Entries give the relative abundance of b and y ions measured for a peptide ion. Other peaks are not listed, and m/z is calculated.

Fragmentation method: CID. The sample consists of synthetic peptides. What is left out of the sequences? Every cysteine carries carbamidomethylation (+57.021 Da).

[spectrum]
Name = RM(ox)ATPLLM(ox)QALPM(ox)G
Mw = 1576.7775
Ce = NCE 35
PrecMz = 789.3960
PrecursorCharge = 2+
320.127: 45 (y3);
433.212: 6 (y4);
476.229: 8 (b4);
573.281: 7 (b5);
629.836: 8 (b11++);
632.307: 3 (y6);
678.362: 2 (b12++);
686.365: 5 (b6);
751.880: 5 (b13++);
779.343: 4 (y7);
799.449: 5 (b7);
892.427: 3 (y8);
946.485: 5 (b8);
1074.543: 3 (b9);
1102.563: 12 (y10);
1145.581: 9 (b10);
1203.611: 2 (y11);
1258.665: 100 (b11)

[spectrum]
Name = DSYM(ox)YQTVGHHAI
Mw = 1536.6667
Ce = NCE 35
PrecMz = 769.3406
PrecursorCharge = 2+
340.198: 25 (y3);
366.130: 8 (b3);
367.701: 3 (y7++);
431.730: 2 (y8++);
477.257: 12 (y4);
513.165: 28 (b4);
534.278: 75 (y5);
586.779: 29 (y10++);
599.745: 1 (b10++);
633.347: 37 (y6);
668.311: 100 (y11++);
676.228: 17 (b5);
703.793: 77 (b12++);
711.827: 76 (y12++);
734.394: 73 (y7);
804.287: 9 (b6);
862.453: 26 (y8);
905.335: 13 (b7);
1004.403: 15 (b8);
1025.516: 77 (y9);
1061.424: 3 (b9);
1172.552: 13 (y10);
1198.483: 13 (b10);
1335.615: 4 (y11)

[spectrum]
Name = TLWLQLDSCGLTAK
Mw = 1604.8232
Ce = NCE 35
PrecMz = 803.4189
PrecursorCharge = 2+
319.198: 21 (y3);
401.218: 33 (b3);
432.282: 7 (y4);
489.303: 23 (y5);
514.302: 35 (b4);
546.771: 7 (y10++);
603.313: 5 (y11++);
642.361: 23 (b5);
649.334: 23 (y6);
696.353: 100 (y12++);
736.366: 44 (y7);
752.895: 23 (y13++);
755.445: 47 (b6);
851.393: 98 (y8);
870.472: 19 (b7);
957.504: 14 (b8);
964.477: 86 (y9);
1092.535: 84 (y10);
1117.535: 16 (b9);
1174.556: 7 (b10);
1205.620: 51 (y11);
1287.640: 33 (b11);
1388.688: 12 (b12);
1391.699: 12 (y12);
1459.725: 14 (b13)

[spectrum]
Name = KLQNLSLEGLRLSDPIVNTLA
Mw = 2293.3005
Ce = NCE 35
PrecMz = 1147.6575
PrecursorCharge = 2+
517.298: 1 (y5);
597.372: 3 (b5);
656.385: 1 (y12++);
683.414: 3 (b12++);
684.404: 2 (b6);
684.896: 2 (y13++);
726.930: 2 (b13++);
727.435: 25 (y7);
784.444: 10 (b14++);
797.488: 4 (b7);
832.970: 2 (b15++);
842.462: 2 (y8);
889.512: 14 (b16++);
926.531: 11 (b8);
929.494: 6 (y9);
939.046: 28 (b17++);
963.039: 2 (y18++);
983.552: 3 (b9);
996.068: 20 (b18++);
1042.578: 2 (y10);
1046.592: 27 (b19++);
1083.610: 5 (y20++);
1096.636: 9 (b10);
1103.134: 88 (b20++);
1198.679: 11 (y11);
1252.737: 10 (b11);
1311.763: 3 (y12);
1365.821: 8 (b12);
1368.785: 15 (y13);
1452.853: 8 (b13);
1497.827: 7 (y14);
1567.880: 100 (b14);
1610.911: 4 (y15);
1697.943: 9 (y16);
1778.017: 7 (b16);
1811.027: 2 (y17);
1877.085: 3 (b17);
1925.070: 3 (y18)